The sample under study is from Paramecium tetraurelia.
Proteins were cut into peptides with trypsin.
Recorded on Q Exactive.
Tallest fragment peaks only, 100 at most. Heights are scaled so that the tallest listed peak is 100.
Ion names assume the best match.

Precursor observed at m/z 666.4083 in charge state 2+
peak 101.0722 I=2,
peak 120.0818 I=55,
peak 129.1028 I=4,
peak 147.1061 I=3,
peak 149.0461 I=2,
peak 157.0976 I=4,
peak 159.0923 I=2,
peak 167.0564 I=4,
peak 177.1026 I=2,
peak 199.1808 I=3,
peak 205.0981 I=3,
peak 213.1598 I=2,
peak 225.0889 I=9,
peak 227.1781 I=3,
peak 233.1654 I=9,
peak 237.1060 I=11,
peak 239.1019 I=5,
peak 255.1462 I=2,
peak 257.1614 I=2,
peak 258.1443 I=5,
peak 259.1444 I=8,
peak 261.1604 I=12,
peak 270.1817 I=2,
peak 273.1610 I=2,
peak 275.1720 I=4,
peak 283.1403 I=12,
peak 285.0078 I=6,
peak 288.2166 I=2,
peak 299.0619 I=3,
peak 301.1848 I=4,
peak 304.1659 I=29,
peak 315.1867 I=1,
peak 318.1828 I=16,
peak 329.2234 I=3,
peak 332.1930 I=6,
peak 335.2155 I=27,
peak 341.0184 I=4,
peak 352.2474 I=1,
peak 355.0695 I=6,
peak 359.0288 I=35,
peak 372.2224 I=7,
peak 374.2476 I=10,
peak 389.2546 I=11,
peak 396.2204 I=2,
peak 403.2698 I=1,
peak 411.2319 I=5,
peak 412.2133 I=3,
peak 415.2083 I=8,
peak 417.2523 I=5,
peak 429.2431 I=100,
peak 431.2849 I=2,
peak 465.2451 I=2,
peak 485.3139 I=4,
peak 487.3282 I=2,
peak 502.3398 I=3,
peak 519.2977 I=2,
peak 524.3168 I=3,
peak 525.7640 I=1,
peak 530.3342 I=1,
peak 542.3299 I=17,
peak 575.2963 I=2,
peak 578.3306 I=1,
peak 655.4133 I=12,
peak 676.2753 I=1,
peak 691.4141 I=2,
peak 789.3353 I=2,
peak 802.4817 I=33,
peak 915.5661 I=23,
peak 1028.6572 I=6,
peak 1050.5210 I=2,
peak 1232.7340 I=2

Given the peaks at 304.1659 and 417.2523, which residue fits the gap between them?
The observed gap, 113.0864, agrees with the residue mass of leucine or isoleucine (L/I), 113.0841.

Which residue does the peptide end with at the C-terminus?
That is lysine (K).

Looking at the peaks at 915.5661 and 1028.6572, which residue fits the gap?
The spacing comes out at 113.0911. That corresponds to leucine or isoleucine (L/I), residue mass 113.0841.

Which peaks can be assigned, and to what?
[(429.24, "y(4)"), (120.08, "imm(F)"), (802.48, "y(7)"), (304.17, "b(3)"), (915.57, "y(8)"), (542.33, "y(5)"), (318.18, "internal GFL"), (261.16, "internal FL"), (655.41, "y(6)"), (283.14, "internal PGQ"), (389.25, "a(4)"), (233.17, "internal FL-CO"), (332.19, "y(3)"), (1028.66, "y(9)"), (258.14, "y(2)-NH3"), (417.25, "b(4)"), (411.23, "y(4)-H2O"), (157.10, "b(2)"), (129.10, "a(2)"), (275.17, "y(2)"), (205.10, "internal GF"), (502.34, "a(5)"), (257.16, "y(2)-H2O"), (487.33, "internal LLFL"), (1232.73, "y(11)"), (177.10, "internal GF-CO"), (101.07, "imm(Q)"), (530.33, "b(5)")]

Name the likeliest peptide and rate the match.
VGFLLFLLPGQK
Confidence: secure

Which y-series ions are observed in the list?
y2, y3, y4, y5, y6, y7, y8, y9 and y11.